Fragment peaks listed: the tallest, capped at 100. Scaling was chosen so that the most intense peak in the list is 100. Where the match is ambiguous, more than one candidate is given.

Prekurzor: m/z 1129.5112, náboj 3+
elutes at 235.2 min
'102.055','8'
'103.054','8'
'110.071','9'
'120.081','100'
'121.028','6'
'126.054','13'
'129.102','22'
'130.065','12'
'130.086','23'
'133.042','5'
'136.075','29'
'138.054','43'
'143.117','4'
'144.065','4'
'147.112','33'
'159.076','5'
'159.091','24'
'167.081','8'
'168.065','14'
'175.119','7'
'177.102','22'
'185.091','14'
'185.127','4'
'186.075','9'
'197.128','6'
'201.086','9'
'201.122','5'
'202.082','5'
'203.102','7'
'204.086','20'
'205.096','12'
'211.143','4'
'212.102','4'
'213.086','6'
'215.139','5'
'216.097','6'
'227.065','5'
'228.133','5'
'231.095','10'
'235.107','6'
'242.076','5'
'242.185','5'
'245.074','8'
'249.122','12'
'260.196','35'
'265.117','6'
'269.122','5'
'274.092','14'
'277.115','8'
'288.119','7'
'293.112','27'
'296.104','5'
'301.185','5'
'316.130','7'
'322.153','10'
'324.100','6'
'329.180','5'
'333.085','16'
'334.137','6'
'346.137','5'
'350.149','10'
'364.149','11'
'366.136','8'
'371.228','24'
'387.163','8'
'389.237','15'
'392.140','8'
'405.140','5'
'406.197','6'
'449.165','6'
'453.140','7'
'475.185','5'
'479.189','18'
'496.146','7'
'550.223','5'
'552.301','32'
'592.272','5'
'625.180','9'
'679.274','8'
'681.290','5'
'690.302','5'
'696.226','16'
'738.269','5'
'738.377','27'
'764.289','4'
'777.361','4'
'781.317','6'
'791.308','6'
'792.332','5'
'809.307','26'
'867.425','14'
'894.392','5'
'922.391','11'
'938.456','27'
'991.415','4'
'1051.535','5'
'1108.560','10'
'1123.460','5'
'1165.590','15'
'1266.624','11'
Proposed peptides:
1) IN(deam)GC(cam)YEALSGGATTEGFEDFTGGIAEWYELK, near certain
Mods: deamidation on N2 and carbamidomethylation on C4
Elemental formula: C151H216N34O53S
Monoisotopic mass: 3385.4973 Da
Share of listed intensity explained: 75%
Backbone bonds with an ion: 15 of 30
Protein: Calpain-2 catalytic subunit (CAPN2, P17655)
Taxon: Homo sapiens
Order not shown by the fragments: I1-E6, S9-G11, A12-F20
Assignments: 147.112 (y1), 260.196 (y2), 389.237 (y3), 552.301 (y4), 738.377 (y5), 867.425 (y6), 938.456 (y7), 1051.535 (y8), 1108.560 (y9), 1165.590 (y10), 1266.624 (y11), 738.269 (b6), 809.307 (b7), 922.391 (b8), 1123.460 (b11), 129.102 (y1-H2O), 130.086 (y1-NH3), 242.185 (y2-H2O), 371.228 (y3-H2O), 894.392 (y15-NH3++), 791.308 (b7-H2O), 991.415 (b9-H2O), 201.122 (a2), 781.317 (a7), 159.076 (int. TG), 177.102 (int. GF-CO), 185.091 (int. TT-H2O), 185.127 (int. AL), 201.086 (int. EA), 202.082 (int. SGG), 203.102 (int. TT), 205.096 (int. GF), 213.086 (int. TE-H2O), 216.097 (int. TGG), 227.065 (int. ED-H2O), 228.133 (int. GGI), 231.095 (int. TE), 245.074 (int. ED), 249.122 (int. FT), 265.117 (int. YE-CO), 277.115 (int. FE), 288.119 (int. TEG), 293.112 (int. YE), 296.104 (int. C(cam)Y-CO), 322.153 (int. WY-CO), 324.100 (int. C(cam)Y), 329.180 (int. ALSG), 333.085 (int. N(deam)GC(cam)), 334.137 (int. EGF), 346.137 (int. YEA-H2O), 350.149 (int. WY), 364.149 (int. YEA), 387.163 (int. AEW), 392.140 (int. FED), 406.197 (int. YEL), 449.165 (int. GFED), 453.140 (int. C(cam)YE), 479.189 (int. EWY), 496.146 (int. N(deam)GC(cam)Y), 550.223 (int. AEWY), 592.272 (int. WYEL), 102.055 (immonium E), 120.081 (immonium F), 133.042 (immonium C(cam)), 136.075 (immonium Y), 159.091 (immonium W)

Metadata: Source organism: Homo sapiens. Recorded for this sample: strain: HUVEC (primary human umbilical vein endothelial cells); material: endothelial cells; treatment: interleukin 1-beta; extract: cytoplasmic fraction; method: Q Exactive, data-dependent acquisition, label-free. Enzyme used for proteolysis: trypsin. Fragmentation | HCD.